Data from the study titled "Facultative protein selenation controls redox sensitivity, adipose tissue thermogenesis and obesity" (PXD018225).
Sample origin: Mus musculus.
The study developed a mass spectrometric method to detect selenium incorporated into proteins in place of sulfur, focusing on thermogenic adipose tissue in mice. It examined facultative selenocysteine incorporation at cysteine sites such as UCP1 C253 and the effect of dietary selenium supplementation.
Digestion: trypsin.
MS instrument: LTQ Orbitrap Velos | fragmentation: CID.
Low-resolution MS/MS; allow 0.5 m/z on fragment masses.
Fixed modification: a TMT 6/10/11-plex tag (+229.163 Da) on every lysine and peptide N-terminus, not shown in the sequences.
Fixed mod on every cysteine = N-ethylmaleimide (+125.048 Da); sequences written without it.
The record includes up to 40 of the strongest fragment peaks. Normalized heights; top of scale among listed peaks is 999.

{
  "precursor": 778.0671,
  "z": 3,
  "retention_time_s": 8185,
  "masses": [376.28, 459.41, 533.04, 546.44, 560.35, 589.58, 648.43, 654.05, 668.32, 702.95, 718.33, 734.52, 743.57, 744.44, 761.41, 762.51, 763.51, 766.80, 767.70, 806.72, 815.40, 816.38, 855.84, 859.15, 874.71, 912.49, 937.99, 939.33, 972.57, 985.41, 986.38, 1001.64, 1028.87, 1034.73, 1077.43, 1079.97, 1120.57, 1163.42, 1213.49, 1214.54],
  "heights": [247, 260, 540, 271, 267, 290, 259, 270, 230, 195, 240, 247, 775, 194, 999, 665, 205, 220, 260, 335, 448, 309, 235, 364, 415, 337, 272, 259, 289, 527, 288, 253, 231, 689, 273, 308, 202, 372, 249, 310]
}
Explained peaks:
m/z 668.32: y5
m/z 815.40: y6
m/z 985.41: y8
m/z 1213.49: y9
m/z 648.43: b4
m/z 761.41: b5
m/z 972.57: b7
m/z 560.35: b8++
m/z 702.95: b10++
m/z 1079.97: b16++
m/z 986.38: y8 isotope
Ranking:
#1 LMSSLPNFCGIFNHLER - 99%
Modified residues: only the fixed ones
Calculated monoisotopic mass: 2331.1707 Da
Intensity explained: 30%
Cleavages seen: 9 of 16
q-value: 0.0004
Source protein: KH domain-containing RNA-binding protein QKI (Qki, Q9QYS9)
Protein positions: 27-43
Observed mass: 2331.179 Da